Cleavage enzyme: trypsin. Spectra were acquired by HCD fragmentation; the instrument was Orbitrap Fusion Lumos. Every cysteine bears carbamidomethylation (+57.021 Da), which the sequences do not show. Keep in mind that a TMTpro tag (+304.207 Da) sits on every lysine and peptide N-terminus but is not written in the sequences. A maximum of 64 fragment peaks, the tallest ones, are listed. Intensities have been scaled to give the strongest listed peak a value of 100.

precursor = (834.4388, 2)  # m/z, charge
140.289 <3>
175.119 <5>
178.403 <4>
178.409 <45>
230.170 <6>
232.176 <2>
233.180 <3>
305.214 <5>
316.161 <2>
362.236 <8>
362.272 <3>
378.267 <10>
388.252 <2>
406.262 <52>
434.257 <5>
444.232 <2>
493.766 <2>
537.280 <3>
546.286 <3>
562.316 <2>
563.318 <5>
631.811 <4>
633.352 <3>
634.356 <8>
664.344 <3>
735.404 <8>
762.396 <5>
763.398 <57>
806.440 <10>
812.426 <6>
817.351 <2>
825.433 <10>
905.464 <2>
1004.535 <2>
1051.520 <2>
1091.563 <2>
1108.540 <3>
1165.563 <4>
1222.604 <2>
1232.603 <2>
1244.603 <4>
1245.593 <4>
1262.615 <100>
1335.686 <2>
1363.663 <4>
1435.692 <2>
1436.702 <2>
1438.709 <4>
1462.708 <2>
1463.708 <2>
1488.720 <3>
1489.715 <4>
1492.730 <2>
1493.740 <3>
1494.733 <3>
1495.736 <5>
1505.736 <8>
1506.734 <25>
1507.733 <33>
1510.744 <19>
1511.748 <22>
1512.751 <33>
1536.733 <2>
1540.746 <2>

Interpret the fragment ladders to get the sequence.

The precursor is at m/z 834.4388, its charge is 2+, and its neutral mass is 1666.863 Da.

y series, read from the C-terminus, starting from water plus a proton (19.018):
y1 175.119: +156.101 = R
y 664.344: +489.225 = a gap that this step does not resolve
y 1051.520: +387.176 = a gap that this step does not resolve
y 1108.540: +57.020 = G
y 1165.563: +57.023 = G
y 1262.615: +97.052 = P
Spacing between the final y ion and MH+: 405.26 = T with the terminal +304.21

b-ion ladder, read starting at the N-terminus, from a single proton (1.007):
b1 406.262: +405.255 = T with the terminal +304.21
b 905.464: +499.202 = a gap that this step does not resolve
b 1004.535: +99.071 = V
b 1091.563: +87.028 = S
b 1222.604: +131.041 = M
b 1335.686: +113.082 = L/I
Delta mass, final b ion to full peptide (MH+ minus water): 314.17 = a gap that this step does not resolve

b 905.464 plus y 1051.520 differs from the neutral mass plus two protons by 288.11 = a gap consistent with C(+57.02) + Q
b 1335.686 plus y 175.119 differs from the neutral mass plus two protons by 158.07 = a gap consistent with A + S, or G + T

The steps fix TPGG(288.11 Da)VSML(158.07 Da)R, where a mass stands for residues that they leave open. Read L as L or I.

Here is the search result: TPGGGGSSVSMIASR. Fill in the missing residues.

GGSS accounts for the 288.11 gap (calc. 288.107).
AS accounts for the 158.07 gap (calc. 158.069).
Whole peptide: calculated 1666.863 Da, measured 1666.863.

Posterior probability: 0.99
What each peak is:
175.119,y1
305.214,whole tag
316.161,y3-NH3
378.267,a1
406.262,b1
631.811,y14 2+
664.344,y6
825.433,precursor-H2O 2+
905.464,b8
1004.535,b9
1051.520,y11
1091.563,b10
1108.540,y12
1165.563,y13
1222.604,b11
1244.603,y14-H2O
1245.593,y14-NH3
1262.615,y14
1335.686,b12